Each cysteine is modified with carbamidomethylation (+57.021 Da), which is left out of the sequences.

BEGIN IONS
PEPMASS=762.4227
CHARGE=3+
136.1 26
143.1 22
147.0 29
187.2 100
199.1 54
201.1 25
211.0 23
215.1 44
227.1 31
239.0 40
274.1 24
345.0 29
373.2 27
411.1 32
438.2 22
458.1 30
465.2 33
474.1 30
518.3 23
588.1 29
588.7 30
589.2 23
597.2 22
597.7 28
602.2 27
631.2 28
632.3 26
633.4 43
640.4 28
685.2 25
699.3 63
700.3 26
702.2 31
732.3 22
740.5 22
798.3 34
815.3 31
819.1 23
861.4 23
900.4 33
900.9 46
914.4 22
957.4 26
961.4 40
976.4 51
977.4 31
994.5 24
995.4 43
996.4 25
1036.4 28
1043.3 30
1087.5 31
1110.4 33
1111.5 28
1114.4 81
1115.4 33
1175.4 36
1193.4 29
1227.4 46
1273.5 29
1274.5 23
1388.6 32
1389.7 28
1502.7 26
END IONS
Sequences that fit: {"TLASLGLQIDSVSLREPMQVK": "99%"}
Modified residues: none | Theoretical neutral mass: 2284.2461 Da | Precursor mass error: +0.1 ppm | Share of listed intensity explained: 27% | Protein match: Protein tyrosine phosphatase (Tery_3848, Q10XY4) | Position in protein: 59-79 | Taxon: Trichodesmium erythraeum
Explained peaks: 147.0 y1; 187.2 a2 or b4++; 215.1 b2; 345.0 a4; 373.2 b4; 602.2 y5; 815.3 y14++; 900.9 y16++; 957.4 y17++; 994.5 b10-H2O; 1036.4 y19++; 1087.5 y9; 1273.5 y11; 1274.5 y11 isotope; 1388.6 y12; 1389.7 y12 isotope

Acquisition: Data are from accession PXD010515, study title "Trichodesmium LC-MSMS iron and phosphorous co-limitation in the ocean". The sample originates from Trichodesmium erythraeum IMS101. Conditions of this sample: strain: IMS101. Digestion protease: trypsin. Instrument: Orbitrap Fusion. The fragment scans are low resolution (about ±0.5 m/z).